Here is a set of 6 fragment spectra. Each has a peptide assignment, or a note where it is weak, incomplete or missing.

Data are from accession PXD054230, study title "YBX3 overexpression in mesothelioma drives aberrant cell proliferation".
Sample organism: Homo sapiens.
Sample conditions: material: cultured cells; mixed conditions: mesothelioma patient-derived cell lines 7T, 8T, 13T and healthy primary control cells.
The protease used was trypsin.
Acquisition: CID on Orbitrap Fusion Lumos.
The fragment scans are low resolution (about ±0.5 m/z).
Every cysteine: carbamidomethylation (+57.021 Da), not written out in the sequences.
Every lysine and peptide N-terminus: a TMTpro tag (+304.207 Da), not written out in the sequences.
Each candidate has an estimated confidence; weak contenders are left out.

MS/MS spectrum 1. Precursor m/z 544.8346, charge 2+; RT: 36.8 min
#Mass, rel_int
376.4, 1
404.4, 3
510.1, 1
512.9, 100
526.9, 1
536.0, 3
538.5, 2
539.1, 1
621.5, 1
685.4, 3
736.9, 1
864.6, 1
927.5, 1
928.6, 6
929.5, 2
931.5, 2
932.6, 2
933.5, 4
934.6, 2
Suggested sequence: unidentified

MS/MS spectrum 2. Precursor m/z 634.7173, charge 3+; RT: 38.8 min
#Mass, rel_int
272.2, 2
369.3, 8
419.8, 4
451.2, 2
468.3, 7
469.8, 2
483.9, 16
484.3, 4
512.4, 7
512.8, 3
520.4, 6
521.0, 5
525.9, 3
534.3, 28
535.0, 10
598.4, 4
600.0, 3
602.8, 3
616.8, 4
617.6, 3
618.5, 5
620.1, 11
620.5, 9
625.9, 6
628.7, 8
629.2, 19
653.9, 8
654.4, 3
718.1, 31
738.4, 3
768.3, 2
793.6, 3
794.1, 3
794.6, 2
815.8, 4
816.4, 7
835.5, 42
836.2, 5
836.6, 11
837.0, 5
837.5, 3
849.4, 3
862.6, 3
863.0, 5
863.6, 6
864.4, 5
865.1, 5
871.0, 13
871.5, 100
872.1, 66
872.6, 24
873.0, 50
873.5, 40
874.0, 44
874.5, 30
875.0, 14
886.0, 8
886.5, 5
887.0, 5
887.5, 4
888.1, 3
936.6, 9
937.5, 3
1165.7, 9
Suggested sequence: KTQTPAAQPVPR
Assignment confidence: probable
Modifications: only the fixed ones; Formula: C72[13C]14H146N20[15N]4O23; Intensity explained: 25%; Residues whose order the peaks leave open: T2-Q3, P9-V10, P11-R12
Matched peaks:
m/z 272.2: y2
m/z 369.3: b1++
m/z 468.3: y4
m/z 483.9: b3++
m/z 534.3: b4++
m/z 618.5: b6++
m/z 629.2: precursor-H2O+++
m/z 653.9: b7++
m/z 718.1: b8++
m/z 738.4: y7
m/z 835.5: y8
m/z 936.6: y9
m/z 937.5: y9 isotope
m/z 1165.7: y11

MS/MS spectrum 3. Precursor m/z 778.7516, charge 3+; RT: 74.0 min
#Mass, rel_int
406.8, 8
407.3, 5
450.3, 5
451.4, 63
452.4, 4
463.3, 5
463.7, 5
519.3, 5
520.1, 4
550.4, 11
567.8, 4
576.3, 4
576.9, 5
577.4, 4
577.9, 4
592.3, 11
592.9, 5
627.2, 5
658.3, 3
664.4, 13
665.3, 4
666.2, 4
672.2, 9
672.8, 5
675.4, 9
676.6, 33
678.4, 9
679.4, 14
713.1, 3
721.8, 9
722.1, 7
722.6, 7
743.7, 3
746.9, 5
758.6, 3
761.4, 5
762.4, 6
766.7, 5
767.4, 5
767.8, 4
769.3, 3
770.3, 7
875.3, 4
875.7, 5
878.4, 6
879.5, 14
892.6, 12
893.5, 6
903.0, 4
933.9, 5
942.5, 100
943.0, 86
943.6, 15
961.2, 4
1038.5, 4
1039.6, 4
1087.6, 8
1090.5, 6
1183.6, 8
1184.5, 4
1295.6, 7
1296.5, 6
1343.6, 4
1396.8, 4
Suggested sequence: TPYTASLTRTPYTASLMR
Assignment confidence: favoured
Other possibilities: GNYSTDQLCVLDNVK, outside chance
Different peptides fit this precursor.
Matched peaks (top candidate):
m/z 577.4: y5
m/z 678.4: y6
m/z 767.4: b4
m/z 879.5: b13++
m/z 1038.5: b7
m/z 1396.8: b10

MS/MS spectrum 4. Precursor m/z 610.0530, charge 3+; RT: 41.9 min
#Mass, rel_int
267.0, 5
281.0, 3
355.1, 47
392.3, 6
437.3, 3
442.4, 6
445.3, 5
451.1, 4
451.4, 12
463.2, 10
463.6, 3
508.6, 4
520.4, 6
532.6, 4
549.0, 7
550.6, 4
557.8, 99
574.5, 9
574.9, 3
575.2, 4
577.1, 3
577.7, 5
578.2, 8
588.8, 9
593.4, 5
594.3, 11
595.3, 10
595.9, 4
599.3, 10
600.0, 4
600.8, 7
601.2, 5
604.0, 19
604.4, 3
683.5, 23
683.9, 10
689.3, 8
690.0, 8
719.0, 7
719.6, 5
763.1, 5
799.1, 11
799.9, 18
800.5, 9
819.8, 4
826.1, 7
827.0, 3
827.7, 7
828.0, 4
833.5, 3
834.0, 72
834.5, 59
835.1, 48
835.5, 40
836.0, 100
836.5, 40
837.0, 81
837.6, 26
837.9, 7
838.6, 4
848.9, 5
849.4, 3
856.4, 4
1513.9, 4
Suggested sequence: ASNLPSAKK
Assignment confidence: uncertain
Matched peaks:
m/z 442.4: y2++
m/z 445.3: b2-H2O
m/z 451.4: y1
m/z 463.2: b2
m/z 577.1: b3
m/z 604.0: precursor-H2O+++
m/z 683.5: y7++
m/z 689.3: b8++
m/z 856.4: b6-H2O

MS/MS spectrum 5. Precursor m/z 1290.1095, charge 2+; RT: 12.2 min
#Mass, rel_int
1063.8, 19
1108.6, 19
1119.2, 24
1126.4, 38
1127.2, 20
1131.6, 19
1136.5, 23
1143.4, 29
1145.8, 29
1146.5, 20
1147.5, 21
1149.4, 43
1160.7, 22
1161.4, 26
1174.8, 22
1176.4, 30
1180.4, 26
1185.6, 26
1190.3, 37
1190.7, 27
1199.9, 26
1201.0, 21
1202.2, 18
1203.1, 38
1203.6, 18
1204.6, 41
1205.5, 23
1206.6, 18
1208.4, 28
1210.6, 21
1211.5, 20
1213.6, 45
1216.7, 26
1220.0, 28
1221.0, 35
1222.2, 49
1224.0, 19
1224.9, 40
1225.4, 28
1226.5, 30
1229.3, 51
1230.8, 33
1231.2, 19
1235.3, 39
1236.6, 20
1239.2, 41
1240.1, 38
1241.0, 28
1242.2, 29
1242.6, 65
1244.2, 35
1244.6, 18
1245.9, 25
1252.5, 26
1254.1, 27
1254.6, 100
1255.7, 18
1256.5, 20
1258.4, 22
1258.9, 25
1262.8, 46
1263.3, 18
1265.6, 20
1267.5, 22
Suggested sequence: none found

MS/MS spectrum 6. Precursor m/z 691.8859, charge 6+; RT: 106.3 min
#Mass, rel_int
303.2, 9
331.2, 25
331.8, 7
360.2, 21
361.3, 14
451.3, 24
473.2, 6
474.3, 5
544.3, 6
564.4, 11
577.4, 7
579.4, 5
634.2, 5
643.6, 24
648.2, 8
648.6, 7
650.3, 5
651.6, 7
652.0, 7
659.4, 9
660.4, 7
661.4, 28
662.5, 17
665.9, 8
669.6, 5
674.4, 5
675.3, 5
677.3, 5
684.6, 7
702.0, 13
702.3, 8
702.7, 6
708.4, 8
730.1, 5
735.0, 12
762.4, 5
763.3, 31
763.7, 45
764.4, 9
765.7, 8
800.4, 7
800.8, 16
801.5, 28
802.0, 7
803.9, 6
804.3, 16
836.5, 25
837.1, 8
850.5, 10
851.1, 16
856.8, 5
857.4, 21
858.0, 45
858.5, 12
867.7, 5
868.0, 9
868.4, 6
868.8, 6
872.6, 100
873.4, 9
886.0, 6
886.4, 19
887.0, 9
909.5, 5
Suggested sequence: no reliable match